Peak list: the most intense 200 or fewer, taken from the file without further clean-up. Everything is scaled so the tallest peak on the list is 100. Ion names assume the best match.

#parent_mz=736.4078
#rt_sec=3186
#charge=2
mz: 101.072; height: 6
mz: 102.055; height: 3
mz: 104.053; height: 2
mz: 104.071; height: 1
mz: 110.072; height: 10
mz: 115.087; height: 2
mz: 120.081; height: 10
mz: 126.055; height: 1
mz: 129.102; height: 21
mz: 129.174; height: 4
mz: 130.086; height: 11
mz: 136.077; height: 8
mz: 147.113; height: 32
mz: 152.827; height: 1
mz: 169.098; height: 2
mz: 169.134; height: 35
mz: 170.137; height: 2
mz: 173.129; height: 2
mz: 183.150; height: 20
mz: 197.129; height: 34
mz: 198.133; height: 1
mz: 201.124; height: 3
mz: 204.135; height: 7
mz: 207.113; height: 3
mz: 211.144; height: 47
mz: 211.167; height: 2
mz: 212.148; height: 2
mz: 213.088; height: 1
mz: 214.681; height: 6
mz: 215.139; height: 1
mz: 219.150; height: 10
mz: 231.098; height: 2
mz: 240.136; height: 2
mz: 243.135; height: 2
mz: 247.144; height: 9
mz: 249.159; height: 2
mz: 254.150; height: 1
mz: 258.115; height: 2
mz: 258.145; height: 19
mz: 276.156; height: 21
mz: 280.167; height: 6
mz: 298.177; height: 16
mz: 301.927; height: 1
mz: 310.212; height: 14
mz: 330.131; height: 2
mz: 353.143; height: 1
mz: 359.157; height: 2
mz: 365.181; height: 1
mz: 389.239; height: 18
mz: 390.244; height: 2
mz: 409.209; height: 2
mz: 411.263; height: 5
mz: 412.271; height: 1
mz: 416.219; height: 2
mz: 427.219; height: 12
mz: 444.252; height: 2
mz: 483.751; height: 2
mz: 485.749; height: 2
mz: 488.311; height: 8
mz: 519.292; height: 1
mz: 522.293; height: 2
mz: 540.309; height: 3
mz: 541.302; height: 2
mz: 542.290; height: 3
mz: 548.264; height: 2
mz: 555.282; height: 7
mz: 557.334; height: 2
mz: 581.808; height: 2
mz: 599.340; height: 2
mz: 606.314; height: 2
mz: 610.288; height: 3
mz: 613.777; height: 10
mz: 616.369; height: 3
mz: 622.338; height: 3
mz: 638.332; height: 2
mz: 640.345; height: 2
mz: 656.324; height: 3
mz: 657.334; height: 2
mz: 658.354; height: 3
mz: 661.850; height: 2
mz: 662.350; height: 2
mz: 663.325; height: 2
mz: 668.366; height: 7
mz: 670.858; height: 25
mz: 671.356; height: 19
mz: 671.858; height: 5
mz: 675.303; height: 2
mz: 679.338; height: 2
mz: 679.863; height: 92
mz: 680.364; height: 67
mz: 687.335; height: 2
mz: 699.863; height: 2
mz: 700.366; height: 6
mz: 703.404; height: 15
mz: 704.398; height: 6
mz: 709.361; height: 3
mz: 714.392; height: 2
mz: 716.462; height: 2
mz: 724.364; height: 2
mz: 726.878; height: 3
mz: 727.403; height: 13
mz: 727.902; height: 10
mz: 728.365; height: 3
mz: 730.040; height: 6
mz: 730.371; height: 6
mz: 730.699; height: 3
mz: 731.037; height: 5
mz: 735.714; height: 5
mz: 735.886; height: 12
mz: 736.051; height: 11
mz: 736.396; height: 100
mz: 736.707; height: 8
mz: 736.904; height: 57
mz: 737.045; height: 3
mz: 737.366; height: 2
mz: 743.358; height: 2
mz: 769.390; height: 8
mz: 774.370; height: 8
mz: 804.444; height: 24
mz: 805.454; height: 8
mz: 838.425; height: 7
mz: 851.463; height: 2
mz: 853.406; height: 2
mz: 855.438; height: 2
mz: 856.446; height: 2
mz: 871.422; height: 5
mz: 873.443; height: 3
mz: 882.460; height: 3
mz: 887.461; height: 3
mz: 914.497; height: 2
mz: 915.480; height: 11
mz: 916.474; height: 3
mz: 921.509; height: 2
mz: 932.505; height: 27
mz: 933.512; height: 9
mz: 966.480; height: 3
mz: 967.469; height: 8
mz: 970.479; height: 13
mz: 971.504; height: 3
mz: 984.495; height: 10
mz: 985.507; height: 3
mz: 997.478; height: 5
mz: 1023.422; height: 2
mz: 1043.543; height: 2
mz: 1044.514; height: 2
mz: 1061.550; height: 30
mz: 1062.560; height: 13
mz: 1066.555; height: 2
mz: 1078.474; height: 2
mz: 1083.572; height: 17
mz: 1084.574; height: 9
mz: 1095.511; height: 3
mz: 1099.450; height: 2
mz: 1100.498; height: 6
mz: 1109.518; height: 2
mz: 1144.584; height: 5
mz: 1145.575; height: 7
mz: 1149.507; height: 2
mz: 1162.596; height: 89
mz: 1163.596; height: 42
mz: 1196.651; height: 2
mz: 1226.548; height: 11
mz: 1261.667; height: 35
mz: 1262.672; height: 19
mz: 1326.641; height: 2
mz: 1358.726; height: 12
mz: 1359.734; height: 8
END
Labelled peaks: 679.863 = y12++ | 1162.596 = y10+ | 680.364 = y12++ 13C | 211.144 = b2+ | 1163.596 = y10+ 13C | 169.134 = PV-CO internal | 1261.667 = y11+ | 197.129 = PV internal | 147.113 = y1+ | 1061.550 = y9+ | 932.505 = y8+ | 670.858 = y12-H2O++ | 804.444 = y7+ | 276.156 = y2+ | 129.102 = y1-H2O+ | 183.150 = a2+ | 258.145 = y2-H2O+ | 1262.672 = y11+ 13C | 671.356 = y12-H2O++ 13C | 389.239 = y3+ | 1083.572 = b10+ | 298.177 = PVT internal | 703.404 = y6+ | 310.212 = b3+ | 1062.560 = y9+ 13C | 727.403 = precursor-H2O++ | 427.219 = PVTE internal | 1358.726 = y12+ | 130.086 = y1-NH3+ | 915.480 = y8-NH3+ | 727.902 = precursor-H2O++ 13C | 984.495 = b9+ | 933.512 = y8+ 13C | 1084.574 = b10+ 13C | 1359.734 = y12+ 13C | 805.454 = y7+ 13C | 488.311 = y4+ | 967.469 = b9-NH3+ | 668.366 = b6+ | 555.282 = PVTEQ internal | 1145.575 = y10-NH3+ | 838.425 = b8-H2O+ | 280.167 = PVT-H2O internal | 101.072 = immonium Q | 411.263 = b4+ | 1144.584 = y10-H2O+ | 671.858 = y12-H2O++ 13C2 | 201.124 = VT internal | 966.480 = b9-H2O+ | 985.507 = b9+ 13C | 540.309 = b5+ | 656.324 = PVTEQT internal | 102.055 = immonium E | 616.369 = y5+ | 622.338 = y11-H2O++ | 1044.514 = y9-NH3+ | 173.129 = VT-CO internal | 1043.543 = y9-H2O+ | 1066.555 = b10-NH3+ | 856.446 = b8+ | 1196.651 = b11+ | 914.497 = y8-H2O+ | 522.293 = b5-H2O+ | 599.340 = y5-NH3+ | 390.244 = y3+ 13C | 231.098 = TE internal | 170.137 = PV-CO internal 13C | 212.148 = b2+ 13C | 359.157 = TEQ internal | 243.135 = IE internal | 581.808 = y10++ | 412.271 = b4+ 13C | 198.133 = PV internal 13C | 215.139 = IE-CO internal | 213.088 = TE-H2O internal
ID: IPVTEQTSQVIEK (prob. 0.99)
Mods: none
Elemental formula: C64H110N16O23
Calculated monoisotopic mass: 1470.7930 Da
Precursor error: +5.5 ppm
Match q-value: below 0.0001
From protein: Endoplasmic reticulum junction formation protein lunapark (Lnpk, Q7TQ95)
Residues whose order the peaks leave open: none

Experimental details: Sampled organism(s): Mus musculus. The sample: strain: C57BL/10J; extract: SDS lysate, MED FASP LysC and trypsin digest. Enzyme used for proteolysis: trypsin. Instrument: Q Exactive HF; fragmentation: HCD.